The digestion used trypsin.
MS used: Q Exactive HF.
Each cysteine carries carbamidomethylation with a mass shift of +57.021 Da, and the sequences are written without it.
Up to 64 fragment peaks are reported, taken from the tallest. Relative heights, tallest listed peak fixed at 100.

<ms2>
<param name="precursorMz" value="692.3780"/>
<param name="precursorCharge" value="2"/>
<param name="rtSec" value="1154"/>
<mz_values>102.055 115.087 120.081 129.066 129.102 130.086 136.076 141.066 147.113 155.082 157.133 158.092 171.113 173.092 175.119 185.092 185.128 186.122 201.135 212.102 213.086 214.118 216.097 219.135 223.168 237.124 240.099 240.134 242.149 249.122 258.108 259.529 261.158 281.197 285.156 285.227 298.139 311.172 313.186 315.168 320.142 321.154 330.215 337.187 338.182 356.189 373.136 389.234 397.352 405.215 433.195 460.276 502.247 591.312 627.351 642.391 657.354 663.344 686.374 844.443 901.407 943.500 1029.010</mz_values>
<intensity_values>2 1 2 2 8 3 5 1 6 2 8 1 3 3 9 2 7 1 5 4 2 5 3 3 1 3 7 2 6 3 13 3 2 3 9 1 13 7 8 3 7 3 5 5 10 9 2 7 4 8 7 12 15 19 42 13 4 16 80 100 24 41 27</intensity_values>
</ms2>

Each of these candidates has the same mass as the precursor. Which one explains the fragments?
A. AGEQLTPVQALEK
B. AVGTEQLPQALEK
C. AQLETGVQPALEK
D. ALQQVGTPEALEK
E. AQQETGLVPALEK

The answer is ALQQVGTPEALEK, option D.

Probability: 99%
Identified fragments: 147.113 is y1+, 389.234 is y3+, 460.276 is y4+, 686.374 is y6+, 844.443 is y8+, 943.500 is y9+, 185.128 is b2+, 313.186 is b3+, 129.102 is y1-H2O+, 130.086 is y1-NH3+, 591.312 is y11-H2O++, 157.133 is a2+, 242.149 is int(LQ), 285.156 is int(QVG), 298.139 is int(PEA), 102.055 is Imm-E